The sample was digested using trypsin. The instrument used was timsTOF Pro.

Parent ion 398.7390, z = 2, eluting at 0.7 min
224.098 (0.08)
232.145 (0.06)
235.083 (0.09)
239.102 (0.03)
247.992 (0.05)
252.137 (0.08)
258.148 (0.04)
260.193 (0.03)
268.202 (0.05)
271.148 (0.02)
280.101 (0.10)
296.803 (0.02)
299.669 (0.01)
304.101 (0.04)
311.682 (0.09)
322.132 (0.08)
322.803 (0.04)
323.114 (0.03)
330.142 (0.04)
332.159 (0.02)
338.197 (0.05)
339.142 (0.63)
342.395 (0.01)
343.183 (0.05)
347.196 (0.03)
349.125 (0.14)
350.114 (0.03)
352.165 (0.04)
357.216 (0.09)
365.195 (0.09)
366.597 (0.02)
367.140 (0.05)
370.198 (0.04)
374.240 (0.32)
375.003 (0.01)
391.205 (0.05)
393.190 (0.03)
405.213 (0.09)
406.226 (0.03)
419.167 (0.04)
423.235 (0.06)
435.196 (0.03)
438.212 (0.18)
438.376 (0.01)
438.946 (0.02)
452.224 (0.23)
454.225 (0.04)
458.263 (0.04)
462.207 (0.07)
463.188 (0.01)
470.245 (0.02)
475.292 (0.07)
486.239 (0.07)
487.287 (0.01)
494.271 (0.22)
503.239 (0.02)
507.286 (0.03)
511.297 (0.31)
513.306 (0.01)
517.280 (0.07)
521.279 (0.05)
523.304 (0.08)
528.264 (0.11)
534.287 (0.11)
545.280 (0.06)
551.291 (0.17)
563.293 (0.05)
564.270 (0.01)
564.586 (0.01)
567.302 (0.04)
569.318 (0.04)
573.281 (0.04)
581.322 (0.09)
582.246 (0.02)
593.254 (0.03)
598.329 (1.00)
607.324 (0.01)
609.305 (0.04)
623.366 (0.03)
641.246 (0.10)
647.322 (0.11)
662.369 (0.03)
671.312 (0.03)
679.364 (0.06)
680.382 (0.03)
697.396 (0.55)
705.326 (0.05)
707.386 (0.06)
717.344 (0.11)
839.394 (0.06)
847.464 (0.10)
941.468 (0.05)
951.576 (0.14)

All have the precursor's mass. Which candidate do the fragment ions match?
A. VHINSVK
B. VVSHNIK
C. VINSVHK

Answer: B
Per candidate, the matched b and y ions number 2 for A, 7 for B and 2 for C.

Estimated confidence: 99%
Explained peaks:
mz,ion
260.193,y2
374.240,y3
511.297,y4
598.329,y5
299.669,y5 2+
697.396,y6
423.235,b4
357.216,y3-NH3
494.271,y4-NH3
680.382,y6-NH3
339.142,internal-SHN
365.195,internal-HNI
452.224,internal-SHNI